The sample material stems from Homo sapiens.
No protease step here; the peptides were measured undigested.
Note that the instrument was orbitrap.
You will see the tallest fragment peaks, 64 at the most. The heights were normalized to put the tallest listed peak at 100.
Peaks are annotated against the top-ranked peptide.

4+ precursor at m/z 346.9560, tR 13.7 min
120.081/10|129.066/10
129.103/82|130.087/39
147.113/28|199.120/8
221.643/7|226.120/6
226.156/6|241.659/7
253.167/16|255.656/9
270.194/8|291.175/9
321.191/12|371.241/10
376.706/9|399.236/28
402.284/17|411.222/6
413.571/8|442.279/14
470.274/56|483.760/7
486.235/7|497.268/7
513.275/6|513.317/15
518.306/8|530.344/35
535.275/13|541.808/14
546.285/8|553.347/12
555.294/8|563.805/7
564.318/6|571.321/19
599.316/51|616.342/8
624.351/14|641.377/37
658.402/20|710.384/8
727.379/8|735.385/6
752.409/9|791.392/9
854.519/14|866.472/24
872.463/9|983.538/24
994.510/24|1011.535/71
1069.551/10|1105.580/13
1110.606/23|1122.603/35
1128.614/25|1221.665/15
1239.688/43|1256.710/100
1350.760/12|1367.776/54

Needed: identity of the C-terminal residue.
K, that is, lysine.

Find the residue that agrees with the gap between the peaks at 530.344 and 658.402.
The residue matching the gap of 128.058 is glutamine (Q), residue mass 128.059.

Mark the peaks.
[(147.113, "y1"), (402.284, "y3"), (530.344, "y4"), (658.402, "y5"), (1256.710, "y10"), (983.538, "b8"), (413.571, "b10+++"), (129.103, "y1-H2O"), (130.087, "y1-NH3"), (513.317, "y4-NH3"), (641.377, "y5-NH3"), (321.191, "y5-NH3++"), (563.805, "y9-NH3++"), (1239.688, "y10-NH3"), (255.656, "b4-NH3++"), (291.175, "b5-NH3++"), (710.384, "b6-NH3"), (483.760, "b8-NH3++"), (1122.603, "b9-NH3"), (1221.665, "b10-NH3"), (399.236, "internal-LRE"), (470.274, "internal-LREA"), (486.235, "internal-REAE")]

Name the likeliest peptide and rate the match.
KLREAEQQRVK
Conf.: very high

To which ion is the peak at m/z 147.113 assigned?
m/z: 147.113 | Ion: y1 | Description: the last residue (K), charge 1+

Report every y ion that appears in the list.
y1, y3, y4, y5 and y10.

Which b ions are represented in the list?
b8 and b10.

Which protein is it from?
mRNA export factor GLE1 (GLE1, Q53GS7), residues 219 to 229.